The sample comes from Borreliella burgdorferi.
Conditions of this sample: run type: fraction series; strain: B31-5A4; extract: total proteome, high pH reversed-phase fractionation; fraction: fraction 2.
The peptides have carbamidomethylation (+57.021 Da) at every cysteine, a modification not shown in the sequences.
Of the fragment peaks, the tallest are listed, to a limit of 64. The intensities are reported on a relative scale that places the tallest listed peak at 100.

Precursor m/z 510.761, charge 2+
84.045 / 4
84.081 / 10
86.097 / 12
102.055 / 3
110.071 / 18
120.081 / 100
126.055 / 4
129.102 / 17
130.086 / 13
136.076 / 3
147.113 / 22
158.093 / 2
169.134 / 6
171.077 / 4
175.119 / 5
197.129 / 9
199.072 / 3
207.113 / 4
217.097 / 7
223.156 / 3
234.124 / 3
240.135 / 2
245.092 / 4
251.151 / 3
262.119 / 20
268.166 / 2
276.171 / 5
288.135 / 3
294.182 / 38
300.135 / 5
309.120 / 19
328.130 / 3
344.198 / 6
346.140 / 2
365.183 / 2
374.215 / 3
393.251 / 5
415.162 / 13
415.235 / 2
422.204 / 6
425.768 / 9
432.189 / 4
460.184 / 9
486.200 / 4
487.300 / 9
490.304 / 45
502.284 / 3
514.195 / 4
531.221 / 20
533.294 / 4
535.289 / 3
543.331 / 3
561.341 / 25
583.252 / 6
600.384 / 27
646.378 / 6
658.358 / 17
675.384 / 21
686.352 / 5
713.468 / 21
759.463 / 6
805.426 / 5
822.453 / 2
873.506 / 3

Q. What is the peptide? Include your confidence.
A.
1. [Glu->pyro-Glu]-ESFNAPVFK - 99%

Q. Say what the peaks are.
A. a1 (84.05), immonium K-NH3 (84.08), immonium E (102.06), immonium F (120.08), y1-H2O (129.10), y1-NH3 (130.09), y1 (147.11), internal PV-CO (169.13), a2 (171.08), internal PV (197.13), b2 (199.07), internal FN-CO (234.12), internal FN (262.12), internal APV (268.17), y2-H2O (276.17), y2 (294.18), b3-H2O (328.13), internal PVF (344.20), b3 (346.14), y3 (393.25), internal APVF (415.24), a4 (432.19), b4 (460.18), y4 (490.30), b5-NH3 (514.20), b5 (531.22), y5 (561.34), y6-NH3 (658.36), y6 (675.38), y7-NH3 (805.43), y7 (822.45)

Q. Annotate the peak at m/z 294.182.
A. The signal at m/z 294.182 is annotated y2: the last 2 residues (FK), charge 1+.

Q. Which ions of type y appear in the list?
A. y1, y2, y3, y4, y5, y6 and y7.